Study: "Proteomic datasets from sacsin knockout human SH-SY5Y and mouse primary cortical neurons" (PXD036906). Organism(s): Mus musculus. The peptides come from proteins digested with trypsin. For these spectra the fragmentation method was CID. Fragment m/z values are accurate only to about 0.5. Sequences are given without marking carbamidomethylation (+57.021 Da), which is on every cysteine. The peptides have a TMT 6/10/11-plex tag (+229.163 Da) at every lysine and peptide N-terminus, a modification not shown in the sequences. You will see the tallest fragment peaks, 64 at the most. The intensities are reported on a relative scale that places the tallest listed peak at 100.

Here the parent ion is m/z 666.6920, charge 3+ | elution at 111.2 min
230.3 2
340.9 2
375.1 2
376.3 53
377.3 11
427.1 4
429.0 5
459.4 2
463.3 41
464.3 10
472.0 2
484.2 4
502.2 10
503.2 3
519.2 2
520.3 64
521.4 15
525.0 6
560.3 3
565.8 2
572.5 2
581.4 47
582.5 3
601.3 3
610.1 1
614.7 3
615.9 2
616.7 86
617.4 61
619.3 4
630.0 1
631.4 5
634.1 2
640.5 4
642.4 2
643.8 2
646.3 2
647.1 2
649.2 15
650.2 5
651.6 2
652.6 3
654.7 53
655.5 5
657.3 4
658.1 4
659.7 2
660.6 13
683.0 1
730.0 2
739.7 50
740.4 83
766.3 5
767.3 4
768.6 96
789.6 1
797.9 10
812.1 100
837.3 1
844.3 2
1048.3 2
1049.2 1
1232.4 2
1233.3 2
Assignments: 376.3 [y1 +K], 463.3 [y2 +S], 520.3 [y3 +G], 766.3 [y5 +VF], 1048.3 [b8], 525.0 [b8²⁺], 581.4 [b9²⁺ +I], 1232.4 [b10 +A], 616.7 [b10²⁺], 740.4 [b12²⁺ +VF], 768.6 [b13²⁺ +G], 812.1 [b14²⁺ +S], 502.2 [y3-H2O], 649.2 [y4-H2O], 657.3 [b11-H2O²⁺], 660.6 [precursor-H2O³⁺], 377.3 [y1 isotope], 464.3 [y2 isotope], 521.4 [y3 isotope], 650.2 [y4-H2O isotope], 1049.2 [b8 isotope], 1233.3 [b10 isotope]
Suggested sequence: GDLDSEAMIAVFGSK (confident)
Modified residues: only the fixed ones; Molecular formula: C82[13C]8H146N18[15N]2O28S; Calculated monoisotopic mass: 1997.0545 Da; Bonds covered: 6 of 14; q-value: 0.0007; Protein match: tRNA (34-2'-O)-methyltransferase regulator WDR6 (Wdr6, Q99ME2); Location: 76-90; Protein's organism: Mus musculus; Precursor neutral mass: 1997.054 Da